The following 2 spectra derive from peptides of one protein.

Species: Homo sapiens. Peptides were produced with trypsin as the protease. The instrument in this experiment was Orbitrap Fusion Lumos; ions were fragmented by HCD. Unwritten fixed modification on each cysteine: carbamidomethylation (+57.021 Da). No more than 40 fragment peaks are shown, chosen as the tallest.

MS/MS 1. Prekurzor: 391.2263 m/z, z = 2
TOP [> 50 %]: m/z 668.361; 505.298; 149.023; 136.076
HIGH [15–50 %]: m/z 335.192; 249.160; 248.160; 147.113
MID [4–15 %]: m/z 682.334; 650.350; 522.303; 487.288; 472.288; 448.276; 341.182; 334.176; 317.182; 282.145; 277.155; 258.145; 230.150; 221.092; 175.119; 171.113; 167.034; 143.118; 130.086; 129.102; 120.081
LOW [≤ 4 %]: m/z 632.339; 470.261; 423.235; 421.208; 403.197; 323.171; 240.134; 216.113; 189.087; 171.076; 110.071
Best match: IYGLSTK [99%]
Ion assignments: 147.113 -> y1, 248.160 -> y2, 335.192 -> y3, 448.276 -> y4, 505.298 -> y5, 668.361 -> y6, 277.155 -> b2, 334.176 -> b3, 129.102 -> y1-H2O, 130.086 -> y1-NH3, 230.150 -> y2-H2O, 317.182 -> y3-H2O, 487.288 -> y5-H2O, 650.350 -> y6-H2O, 249.160 -> a2, 143.118 -> internal GL-CO, 171.076 -> internal ST-H2O, 171.113 -> internal GL, 189.087 -> internal ST, 221.092 -> internal YG, 240.134 -> internal GLS-H2O, 258.145 -> internal GLS, 421.208 -> internal YGLS, 136.076 -> Y immonium

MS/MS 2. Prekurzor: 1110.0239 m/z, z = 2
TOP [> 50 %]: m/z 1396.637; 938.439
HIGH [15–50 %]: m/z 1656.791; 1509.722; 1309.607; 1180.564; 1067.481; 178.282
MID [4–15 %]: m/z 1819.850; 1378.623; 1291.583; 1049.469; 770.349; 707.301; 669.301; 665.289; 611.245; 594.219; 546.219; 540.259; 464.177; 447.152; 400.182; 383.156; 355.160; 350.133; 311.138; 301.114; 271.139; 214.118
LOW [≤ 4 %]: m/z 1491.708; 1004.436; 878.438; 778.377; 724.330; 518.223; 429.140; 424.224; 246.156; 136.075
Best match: VNGEYFLSELEPATEYMAR [99%]
Ion assignments: 246.156 -> y2, 540.259 -> y4, 669.301 -> y5, 770.349 -> y6, 938.439 -> y8, 1067.481 -> y9, 1180.564 -> y10, 1309.607 -> y11, 1396.637 -> y12, 1509.722 -> y13, 1656.791 -> y14, 1819.850 -> y15, 214.118 -> b2, 271.139 -> b3, 400.182 -> b4, 1049.469 -> y9-H2O, 1378.623 -> y12-H2O, 1491.708 -> y13-H2O, 383.156 -> b4-NH3, 546.219 -> b5-NH3, 301.114 -> internal NGE, 311.138 -> internal YF, 350.133 -> internal GEY, 424.224 -> internal YFL, 464.177 -> internal NGEY, 136.075 -> Y immonium

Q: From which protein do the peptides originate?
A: Oncostatin-M-specific receptor subunit beta (OSMR, Q99650).

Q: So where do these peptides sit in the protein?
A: VNGEYFLSELEPATEYMAR (385-403), IYGLSTK (601-607).

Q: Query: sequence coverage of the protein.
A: 26 of its 979 residues (3%).